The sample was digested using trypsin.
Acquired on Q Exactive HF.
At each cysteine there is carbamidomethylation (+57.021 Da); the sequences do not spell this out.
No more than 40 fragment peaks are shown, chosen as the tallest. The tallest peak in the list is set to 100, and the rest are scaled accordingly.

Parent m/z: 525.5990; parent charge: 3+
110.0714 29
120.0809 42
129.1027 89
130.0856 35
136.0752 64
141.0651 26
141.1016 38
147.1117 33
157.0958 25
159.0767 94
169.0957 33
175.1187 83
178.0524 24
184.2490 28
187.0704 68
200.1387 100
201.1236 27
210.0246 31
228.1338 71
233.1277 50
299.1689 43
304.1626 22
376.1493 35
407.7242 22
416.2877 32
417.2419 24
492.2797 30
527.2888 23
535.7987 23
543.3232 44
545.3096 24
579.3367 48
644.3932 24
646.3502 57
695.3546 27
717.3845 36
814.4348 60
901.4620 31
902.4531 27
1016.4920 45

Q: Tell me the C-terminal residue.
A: That is arginine (R).

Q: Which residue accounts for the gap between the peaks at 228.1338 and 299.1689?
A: Here the gap is 71.0351, a match for alanine (A) with its residue mass of 71.0371.

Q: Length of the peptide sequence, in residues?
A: Number of residues: 14.

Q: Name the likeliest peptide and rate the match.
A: NLAPYDSPATQLER
Estimated probability: 99%

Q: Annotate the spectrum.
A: 136.0752 (imm(Y)), 141.1016 (internal AP-CO), 169.0957 (internal AP), 175.1187 (y(1)), 200.1387 (a(2)), 228.1338 (b(2)), 299.1689 (b(3)), 304.1626 (y(2)), 376.1493 (internal PYD), 407.7242 (y(7)^2), 417.2419 (y(3)), 527.2888 (y(4)-H2O), 545.3096 (y(4)), 646.3502 (y(5)), 717.3845 (y(6)), 814.4348 (y(7)), 901.4620 (y(8)), 1016.4920 (y(9))

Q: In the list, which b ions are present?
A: b2 and b3.

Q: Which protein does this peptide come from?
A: Superoxide dismutase (ASPBRDRAFT_39460, A0A1L9URV2), residues 83 to 96.

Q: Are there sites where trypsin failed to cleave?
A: None.